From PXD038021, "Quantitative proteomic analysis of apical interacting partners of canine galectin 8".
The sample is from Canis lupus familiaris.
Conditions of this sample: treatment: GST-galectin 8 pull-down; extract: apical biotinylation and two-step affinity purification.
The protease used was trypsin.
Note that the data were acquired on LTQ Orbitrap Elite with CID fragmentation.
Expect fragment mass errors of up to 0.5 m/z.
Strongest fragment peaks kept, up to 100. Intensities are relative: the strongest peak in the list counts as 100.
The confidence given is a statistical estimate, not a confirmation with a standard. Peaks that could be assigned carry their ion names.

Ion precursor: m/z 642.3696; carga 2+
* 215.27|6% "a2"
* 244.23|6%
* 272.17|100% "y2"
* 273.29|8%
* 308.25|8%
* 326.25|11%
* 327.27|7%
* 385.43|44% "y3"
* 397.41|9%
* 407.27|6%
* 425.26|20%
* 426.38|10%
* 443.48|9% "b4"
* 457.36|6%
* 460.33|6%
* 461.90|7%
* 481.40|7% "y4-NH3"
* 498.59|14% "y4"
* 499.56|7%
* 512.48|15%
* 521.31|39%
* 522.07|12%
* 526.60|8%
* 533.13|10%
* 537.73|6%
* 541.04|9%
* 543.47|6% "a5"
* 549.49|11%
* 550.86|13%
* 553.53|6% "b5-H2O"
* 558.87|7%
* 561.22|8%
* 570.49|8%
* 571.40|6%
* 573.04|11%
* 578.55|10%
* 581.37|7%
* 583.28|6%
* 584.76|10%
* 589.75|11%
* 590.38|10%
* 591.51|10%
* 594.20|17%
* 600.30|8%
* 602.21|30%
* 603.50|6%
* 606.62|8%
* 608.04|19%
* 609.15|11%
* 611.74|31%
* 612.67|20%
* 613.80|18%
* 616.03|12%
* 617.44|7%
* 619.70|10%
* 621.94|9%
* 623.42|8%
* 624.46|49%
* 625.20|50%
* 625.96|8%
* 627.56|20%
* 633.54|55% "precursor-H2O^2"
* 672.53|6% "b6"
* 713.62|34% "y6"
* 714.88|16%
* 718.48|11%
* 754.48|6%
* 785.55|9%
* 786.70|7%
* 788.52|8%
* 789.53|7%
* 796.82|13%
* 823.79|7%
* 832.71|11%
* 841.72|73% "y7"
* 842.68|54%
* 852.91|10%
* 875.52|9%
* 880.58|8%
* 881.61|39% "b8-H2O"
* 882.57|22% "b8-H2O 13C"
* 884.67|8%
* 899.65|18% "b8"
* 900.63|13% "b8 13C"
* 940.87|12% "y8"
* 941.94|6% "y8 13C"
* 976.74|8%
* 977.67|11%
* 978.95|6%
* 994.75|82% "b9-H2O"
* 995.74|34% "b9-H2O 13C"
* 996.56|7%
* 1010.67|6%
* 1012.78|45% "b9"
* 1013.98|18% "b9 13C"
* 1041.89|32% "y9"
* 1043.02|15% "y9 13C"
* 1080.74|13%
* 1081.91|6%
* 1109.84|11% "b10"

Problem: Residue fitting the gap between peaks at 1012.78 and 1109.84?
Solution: The distance between the peaks is 97.06, which fits the residue mass of proline (P), 97.05.

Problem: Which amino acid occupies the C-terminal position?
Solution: That is arginine (R).

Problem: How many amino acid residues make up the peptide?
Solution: 11 residues long.

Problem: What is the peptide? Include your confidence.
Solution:
- EITVQTNLLPR [99%]

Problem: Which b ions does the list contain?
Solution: b4, b6, b8, b9 and b10.

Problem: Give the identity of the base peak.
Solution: You are looking at y2 at m/z 272.17, which corresponds to the last 2 residues (PR), charge 1+.

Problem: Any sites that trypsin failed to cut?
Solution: None present.

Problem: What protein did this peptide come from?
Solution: Podocalyxin (PODXL, Q52S86), residues 425 to 435; it is shared, with other genes numbering 4.